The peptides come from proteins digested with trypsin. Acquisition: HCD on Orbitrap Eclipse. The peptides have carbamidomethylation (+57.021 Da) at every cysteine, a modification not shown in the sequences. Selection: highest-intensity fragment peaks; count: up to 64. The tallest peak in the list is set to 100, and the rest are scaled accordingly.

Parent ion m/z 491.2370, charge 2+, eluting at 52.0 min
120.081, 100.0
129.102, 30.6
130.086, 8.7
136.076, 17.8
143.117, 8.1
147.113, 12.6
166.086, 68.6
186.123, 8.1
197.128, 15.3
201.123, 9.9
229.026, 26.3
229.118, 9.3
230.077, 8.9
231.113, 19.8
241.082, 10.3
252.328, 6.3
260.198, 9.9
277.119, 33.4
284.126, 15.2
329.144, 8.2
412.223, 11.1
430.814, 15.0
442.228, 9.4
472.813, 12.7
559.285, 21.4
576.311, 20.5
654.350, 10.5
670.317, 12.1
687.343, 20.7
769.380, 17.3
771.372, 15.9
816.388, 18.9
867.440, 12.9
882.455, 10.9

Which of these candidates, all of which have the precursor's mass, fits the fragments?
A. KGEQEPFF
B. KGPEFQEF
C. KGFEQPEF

KGPEFQEF, option B.

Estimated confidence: secure
Fragment assignments: 166.086: y_1, 186.123: b_2, 412.223: b_4, 559.285: b_5, 687.343: b_6, 816.388: b_7, 277.119: y_2-18, 670.317: b_6-17, 284.126: internal GPE, 120.081: Imm-F